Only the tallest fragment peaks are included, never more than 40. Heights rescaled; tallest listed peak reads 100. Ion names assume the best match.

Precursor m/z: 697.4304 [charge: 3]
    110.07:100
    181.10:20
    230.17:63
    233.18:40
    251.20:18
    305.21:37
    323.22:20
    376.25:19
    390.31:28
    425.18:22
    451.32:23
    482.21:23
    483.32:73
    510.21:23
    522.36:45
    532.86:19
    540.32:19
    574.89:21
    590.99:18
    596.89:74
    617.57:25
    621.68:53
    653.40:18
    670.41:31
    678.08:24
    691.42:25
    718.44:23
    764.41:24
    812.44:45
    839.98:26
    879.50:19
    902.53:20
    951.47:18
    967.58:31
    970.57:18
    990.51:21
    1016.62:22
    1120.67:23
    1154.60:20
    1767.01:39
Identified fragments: intact tag 305.21, y1 451.32, b3++ 483.32, y2 522.36, b4++ 532.86, b5++ 596.89, b6++ 670.41, p-H2O+++ 691.42
Interpretation: [TMTpro]-K[TMTpro]LDVQFAGTAK[TMTpro]
P(correct): 99%
Lower-ranked matches: none
Calculated monoisotopic mass: 2089.2717 Da; Error: -1.1 ppm; Share of listed intensity explained: 27%; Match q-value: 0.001; Taxon: Homo sapiens; Neutral mass: 2089.269 Da

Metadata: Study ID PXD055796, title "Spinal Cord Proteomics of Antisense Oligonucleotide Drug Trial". The sample material stems from Homo sapiens. Conditions of this sample: run type: fraction series; material: spinal cord tissue; extract: high-pH reversed-phase peptide fraction; fraction: 28. For digestion, trypsin was used. Peptides were fragmented with HCD and the spectra were recorded on Orbitrap Astral.